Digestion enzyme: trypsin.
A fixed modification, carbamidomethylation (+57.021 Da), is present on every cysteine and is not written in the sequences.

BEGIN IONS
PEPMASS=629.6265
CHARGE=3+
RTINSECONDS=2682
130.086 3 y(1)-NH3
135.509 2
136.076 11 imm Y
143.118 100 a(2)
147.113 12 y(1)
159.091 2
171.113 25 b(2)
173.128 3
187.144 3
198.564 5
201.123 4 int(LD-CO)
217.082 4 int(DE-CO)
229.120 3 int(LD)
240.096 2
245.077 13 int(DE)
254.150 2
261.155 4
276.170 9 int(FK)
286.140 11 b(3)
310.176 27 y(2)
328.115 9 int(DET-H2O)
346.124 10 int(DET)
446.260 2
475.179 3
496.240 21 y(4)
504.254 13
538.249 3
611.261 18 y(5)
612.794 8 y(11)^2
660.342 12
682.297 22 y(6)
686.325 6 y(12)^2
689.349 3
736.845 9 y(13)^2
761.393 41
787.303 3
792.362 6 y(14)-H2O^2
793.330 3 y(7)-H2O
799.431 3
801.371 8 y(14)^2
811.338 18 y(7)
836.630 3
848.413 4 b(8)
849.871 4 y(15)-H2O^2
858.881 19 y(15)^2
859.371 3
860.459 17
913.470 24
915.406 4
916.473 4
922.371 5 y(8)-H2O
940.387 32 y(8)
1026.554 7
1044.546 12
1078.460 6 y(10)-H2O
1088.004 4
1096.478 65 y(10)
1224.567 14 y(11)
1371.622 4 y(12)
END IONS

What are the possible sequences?
GLDETFKGVEEADGEYK, probability 0.99

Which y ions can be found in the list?
y1, y2, y4, y5, y6, y7, y8, y10, y11, y12, y13, y14 and y15.

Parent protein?
Ribosomal protein L5 homologue (smu4331, Q2WEJ8), residues 58 to 74.